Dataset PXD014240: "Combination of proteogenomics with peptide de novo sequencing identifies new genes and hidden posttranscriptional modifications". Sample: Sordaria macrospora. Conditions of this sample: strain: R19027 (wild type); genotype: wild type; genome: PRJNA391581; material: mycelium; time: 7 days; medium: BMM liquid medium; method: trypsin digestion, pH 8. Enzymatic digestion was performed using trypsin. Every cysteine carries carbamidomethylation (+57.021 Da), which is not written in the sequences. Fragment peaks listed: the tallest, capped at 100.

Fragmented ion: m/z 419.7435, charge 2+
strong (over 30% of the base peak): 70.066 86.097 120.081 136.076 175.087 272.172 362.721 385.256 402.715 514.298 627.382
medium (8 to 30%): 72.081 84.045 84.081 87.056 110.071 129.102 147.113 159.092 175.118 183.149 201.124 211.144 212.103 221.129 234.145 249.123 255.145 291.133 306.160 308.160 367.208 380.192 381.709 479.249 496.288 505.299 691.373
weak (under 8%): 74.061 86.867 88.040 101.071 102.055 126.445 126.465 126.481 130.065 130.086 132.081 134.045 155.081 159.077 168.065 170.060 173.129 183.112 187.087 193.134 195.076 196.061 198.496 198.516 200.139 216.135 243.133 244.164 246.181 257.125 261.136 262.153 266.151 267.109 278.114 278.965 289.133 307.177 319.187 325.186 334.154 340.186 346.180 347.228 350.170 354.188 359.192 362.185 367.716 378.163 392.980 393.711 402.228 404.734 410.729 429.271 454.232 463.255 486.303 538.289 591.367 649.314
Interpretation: NPLELPR, high, 99%
PTMs: none; Protein: Structural maintenance of chromosomes protein 4 (SMACR_05932, A0A8S8ZGP3); Protein positions: 1364-1370; Species: Sordaria macrospora; Stretches of unproven order: none
Annotated peaks: 70.07 is Imm-P | 84.05 is Imm-E-H2O | 86.10 is Imm-L/I | 87.06 is a1+ | 102.06 is Imm-E | 175.12 is y1+ | 183.15 is internal PL-CO | 195.08 is b2-NH3+ | 211.14 is internal PL | 212.10 is b2+ | 243.13 is internal LE | 255.15 is y2-NH3+ | 272.17 is y2+ | 307.18 is b3-H2O+ | 308.16 is b3-NH3+ | 325.19 is b3+ | 340.19 is internal PLE | 362.72 is y6++ | 385.26 is y3+ | 454.23 is b4+ | 496.29 is y4-H2O+ | 514.30 is y4+ | 627.38 is y5+